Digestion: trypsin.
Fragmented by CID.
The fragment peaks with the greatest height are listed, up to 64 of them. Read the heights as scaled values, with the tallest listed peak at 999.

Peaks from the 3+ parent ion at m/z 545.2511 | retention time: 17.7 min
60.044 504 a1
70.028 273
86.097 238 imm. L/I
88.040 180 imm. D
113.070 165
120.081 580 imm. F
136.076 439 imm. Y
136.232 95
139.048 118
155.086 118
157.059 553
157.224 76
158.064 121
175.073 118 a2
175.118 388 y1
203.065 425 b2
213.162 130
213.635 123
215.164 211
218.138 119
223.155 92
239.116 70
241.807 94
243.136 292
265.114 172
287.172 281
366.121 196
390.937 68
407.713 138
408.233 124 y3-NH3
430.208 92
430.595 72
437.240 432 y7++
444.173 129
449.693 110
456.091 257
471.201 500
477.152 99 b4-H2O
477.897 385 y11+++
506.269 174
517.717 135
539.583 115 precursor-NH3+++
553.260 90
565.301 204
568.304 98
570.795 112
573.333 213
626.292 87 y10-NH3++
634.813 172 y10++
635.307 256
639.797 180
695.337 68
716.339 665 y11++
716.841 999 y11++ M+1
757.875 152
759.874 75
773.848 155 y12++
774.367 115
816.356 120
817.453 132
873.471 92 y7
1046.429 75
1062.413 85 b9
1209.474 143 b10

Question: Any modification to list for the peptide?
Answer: The answer is no.

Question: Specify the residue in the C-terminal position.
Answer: Residue: arginine (R).

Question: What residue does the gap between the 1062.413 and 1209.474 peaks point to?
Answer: The difference is 147.061, which corresponds to phenylalanine (F), residue mass 147.068.

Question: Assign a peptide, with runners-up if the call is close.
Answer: SDYEEHGPFFLHR
Confidence: very high, 99%